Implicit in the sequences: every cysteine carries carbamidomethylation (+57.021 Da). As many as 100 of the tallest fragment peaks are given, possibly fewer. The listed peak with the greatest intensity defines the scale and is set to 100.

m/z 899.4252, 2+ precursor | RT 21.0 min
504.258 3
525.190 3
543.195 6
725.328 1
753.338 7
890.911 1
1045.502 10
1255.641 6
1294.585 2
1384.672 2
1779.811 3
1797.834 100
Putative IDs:
* DPNSEPIPASSAQPMTR	highly likely
Mods: none; Elemental formula: C74H120N22O28S; Calculated mass: 1796.8363 Da; Error: -0.3 ppm; Explained intensity: 93%; Bond coverage: 4 of 16; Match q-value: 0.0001; From protein: RING-type E3 ubiquitin transferase (PDIGIT_LOCUS15052, A0A9W4UW78); Residues: 417-433; Taxon: Periconia digitata; Measured neutral mass: 1796.836 Da; Residues the ladder does not order: D1-S4, P6-I7, P8-Q13, P14-R17
Marked peaks: y4 = 504.26 | y10 = 1045.50 | y12 = 1255.64 | y13 = 1384.67 | b7 = 753.34 | b13 = 1294.59 | b5-H2O = 525.19 | precursor-NH3++ = 890.91 | precursor = 1797.83

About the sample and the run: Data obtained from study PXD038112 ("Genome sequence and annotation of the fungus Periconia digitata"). Sampled organism(s): Periconia digitata. Proteolytic enzyme: trypsin. Tandem mass spectra were obtained on timsTOF Pro.